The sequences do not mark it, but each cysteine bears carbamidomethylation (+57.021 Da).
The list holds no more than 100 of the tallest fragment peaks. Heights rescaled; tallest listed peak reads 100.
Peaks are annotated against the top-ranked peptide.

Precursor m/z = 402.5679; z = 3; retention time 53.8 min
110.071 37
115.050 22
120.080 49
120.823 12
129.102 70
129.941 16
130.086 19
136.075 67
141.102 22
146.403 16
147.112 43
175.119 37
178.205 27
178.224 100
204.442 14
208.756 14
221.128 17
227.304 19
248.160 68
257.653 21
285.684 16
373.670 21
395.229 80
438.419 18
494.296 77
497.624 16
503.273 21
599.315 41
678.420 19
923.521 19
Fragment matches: 147.112: y1 +K, 248.160: y2 +T, 395.229: y3 +F, 494.296: y4 +V, 678.420: y6 +AI, 599.315: b5, 129.102: y1-H2O, 130.086: y1-NH3, 120.080: immonium F
Candidate peptides: {"LGK[GG]DAIVFTK": "secure, 98%"}
Precursor error: +0.2 ppm
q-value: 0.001
Neutral mass: 1204.682 Da

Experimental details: Derived from Homo sapiens. Experimental condition: strain: HEK293T; material: cells; extract: K-ε-GG ubiquitin remnant peptide enrichment. The proteins had been digested by trypsin. These are HCD spectra acquired on Orbitrap Fusion Lumos.